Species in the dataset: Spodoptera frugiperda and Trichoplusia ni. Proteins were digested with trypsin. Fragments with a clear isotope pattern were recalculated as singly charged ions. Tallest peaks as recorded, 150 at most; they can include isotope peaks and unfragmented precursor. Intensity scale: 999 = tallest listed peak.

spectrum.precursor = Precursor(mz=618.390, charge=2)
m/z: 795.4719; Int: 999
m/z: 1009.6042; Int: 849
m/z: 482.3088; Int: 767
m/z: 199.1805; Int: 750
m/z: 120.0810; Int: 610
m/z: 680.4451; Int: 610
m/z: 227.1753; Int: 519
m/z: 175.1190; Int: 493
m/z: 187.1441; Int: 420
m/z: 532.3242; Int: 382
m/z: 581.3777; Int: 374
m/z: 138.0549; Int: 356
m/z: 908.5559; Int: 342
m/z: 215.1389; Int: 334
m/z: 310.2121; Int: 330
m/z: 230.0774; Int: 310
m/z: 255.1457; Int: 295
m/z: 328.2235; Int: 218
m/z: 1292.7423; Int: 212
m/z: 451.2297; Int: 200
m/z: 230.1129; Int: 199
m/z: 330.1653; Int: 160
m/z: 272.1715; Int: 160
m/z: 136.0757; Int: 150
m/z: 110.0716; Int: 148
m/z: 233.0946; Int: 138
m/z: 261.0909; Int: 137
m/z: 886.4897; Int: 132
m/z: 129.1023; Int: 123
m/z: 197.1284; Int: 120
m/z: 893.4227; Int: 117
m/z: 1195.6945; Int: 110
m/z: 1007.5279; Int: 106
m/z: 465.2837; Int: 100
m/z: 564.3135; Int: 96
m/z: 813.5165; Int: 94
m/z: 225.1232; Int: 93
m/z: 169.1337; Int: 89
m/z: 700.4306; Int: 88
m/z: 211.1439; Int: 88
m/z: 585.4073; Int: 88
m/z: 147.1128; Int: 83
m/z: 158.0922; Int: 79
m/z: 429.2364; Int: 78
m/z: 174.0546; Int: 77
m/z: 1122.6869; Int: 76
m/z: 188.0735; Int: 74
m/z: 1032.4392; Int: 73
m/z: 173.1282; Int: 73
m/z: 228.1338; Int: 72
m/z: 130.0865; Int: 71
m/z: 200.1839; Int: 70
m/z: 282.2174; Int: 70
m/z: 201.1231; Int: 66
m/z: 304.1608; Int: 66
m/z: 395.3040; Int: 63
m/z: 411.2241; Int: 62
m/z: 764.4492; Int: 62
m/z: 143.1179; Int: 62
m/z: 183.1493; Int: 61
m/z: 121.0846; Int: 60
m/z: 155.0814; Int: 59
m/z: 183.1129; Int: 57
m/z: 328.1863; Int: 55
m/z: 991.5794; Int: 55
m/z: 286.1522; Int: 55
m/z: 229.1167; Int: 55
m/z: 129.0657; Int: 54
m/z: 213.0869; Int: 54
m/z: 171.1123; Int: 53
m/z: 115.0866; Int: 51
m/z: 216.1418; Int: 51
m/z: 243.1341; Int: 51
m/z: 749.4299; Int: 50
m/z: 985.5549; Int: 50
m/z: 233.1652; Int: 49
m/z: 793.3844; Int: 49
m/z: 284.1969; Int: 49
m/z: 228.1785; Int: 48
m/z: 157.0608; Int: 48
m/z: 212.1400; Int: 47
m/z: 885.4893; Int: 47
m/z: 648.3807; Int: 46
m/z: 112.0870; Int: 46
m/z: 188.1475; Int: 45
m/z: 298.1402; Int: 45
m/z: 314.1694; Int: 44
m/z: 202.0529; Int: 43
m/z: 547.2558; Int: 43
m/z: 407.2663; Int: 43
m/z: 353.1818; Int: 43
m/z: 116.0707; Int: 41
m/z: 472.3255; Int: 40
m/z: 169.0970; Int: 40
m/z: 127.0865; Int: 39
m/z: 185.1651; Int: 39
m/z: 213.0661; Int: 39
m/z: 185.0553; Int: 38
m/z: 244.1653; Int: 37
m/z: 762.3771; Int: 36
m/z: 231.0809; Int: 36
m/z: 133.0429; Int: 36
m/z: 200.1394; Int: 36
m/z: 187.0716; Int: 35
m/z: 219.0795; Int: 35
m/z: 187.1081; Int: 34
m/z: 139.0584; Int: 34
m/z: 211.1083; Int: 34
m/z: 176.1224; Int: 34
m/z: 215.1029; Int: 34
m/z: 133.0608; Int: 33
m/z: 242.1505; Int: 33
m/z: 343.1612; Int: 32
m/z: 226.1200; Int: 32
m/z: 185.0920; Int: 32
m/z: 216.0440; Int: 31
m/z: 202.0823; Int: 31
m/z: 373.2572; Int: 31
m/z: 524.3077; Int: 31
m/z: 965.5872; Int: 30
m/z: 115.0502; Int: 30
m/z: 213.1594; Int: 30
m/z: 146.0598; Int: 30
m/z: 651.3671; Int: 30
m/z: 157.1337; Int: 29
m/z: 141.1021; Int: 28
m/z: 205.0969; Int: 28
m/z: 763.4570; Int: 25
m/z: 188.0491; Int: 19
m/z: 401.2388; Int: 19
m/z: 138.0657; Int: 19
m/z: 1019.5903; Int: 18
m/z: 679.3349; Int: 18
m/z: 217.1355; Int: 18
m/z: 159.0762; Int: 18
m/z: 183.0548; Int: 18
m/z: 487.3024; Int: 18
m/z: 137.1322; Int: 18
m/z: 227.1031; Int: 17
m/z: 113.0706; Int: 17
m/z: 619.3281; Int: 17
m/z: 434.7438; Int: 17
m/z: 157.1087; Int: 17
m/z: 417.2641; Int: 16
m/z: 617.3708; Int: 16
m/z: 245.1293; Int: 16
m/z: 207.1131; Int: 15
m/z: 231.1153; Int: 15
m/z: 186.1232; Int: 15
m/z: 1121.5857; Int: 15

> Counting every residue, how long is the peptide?
A total of 11 residues.

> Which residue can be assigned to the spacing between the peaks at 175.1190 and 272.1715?
The two peaks differ by 97.0525; this matches proline (P), residue mass 97.0528.

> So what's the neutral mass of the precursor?
1234.765 Da = 2 × (m/z − 1.00728).

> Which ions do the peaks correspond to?
- 175.1190: y1 +R
- 272.1715: y2 +P
- 482.3088: y4 +PL
- 581.3777: y5 +V
- 680.4451: y6 +V
- 795.4719: y7 +D
- 908.5559: y8 +I
- 1009.6042: y9 +T
- 1122.6869: y10 +L
- 227.1753: b2 +IL
- 328.2235: b3 +T
- 157.1087: y1-H2O
- 158.0922: y1-NH3
- 255.1457: y2-NH3
- 465.2837: y4-NH3
- 310.2121: b3-H2O
- 199.1805: a2
- 169.1337: int(VP-CO)
- 183.1493: int(PL-CO)
- 187.1081: int(DV-CO)
- 187.1441: int(LT-CO)
- 197.1284: int(VP)
- 201.1231: int(ID-CO)
- 211.1439: int(PL)
- 215.1029: int(DV)
- 215.1389: int(LT)
- 229.1167: int(ID)
- 314.1694: int(DVV)
- 328.1863: int(IDV)
- 330.1653: int(TID)
- 407.2663: int(VPLP)
- 411.2241: int(DVVP)
- 429.2364: int(TIDV)
- 112.0870: immonium R-NH3
- 176.1224: y1+i
- 188.1475: int(LT-CO)+i
- 200.1839: a2+i
- 216.1418: int(LT)+i
- 228.1785: b2+i

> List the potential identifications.
ILTIDVVPLPR [99%]